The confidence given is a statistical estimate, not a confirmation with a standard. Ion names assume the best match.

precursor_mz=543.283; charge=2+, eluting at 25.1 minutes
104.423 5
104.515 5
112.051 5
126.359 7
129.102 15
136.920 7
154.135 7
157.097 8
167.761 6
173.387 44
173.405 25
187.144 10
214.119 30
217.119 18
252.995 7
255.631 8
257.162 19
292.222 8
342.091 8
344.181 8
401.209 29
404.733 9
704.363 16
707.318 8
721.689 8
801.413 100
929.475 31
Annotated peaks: 801.413 y(7); 929.475 y(9); 214.119 b(3); 401.209 y(7)^2; 704.363 y(6); 129.102 a(2); 157.097 b(2)
Interpretation: GVGAPTDLEAR
Posterior probability: 80%
Precursor neutral mass: 1084.551 Da

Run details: The analysed material came from Ferrimicrobium acidiphilum DSM 19497. Digestion: trypsin. These are HCD spectra acquired on Orbitrap Fusion.